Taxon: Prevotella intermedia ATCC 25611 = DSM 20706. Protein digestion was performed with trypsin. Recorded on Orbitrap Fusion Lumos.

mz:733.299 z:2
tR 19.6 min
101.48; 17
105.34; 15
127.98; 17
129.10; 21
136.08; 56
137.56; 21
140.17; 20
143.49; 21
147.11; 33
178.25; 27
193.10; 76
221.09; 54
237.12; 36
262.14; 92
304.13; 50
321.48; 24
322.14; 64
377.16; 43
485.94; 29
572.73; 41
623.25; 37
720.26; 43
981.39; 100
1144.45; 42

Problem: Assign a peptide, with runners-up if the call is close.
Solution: GYTYC[Carbamidomethyl]SDNKDDK
P(correct): 0.99

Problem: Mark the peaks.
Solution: 129.10: y1-H2O, 136.08: imm. Y, 147.11: y1, 193.10: a2, 221.09: b2, 262.14: y2, 304.13: b3-H2O, 322.14: b3, 377.16: y3, 572.73: y9²⁺, 623.25: y10²⁺, 981.39: y8, 1144.45: y9

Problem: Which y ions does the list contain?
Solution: y1, y2, y3, y8, y9 and y10.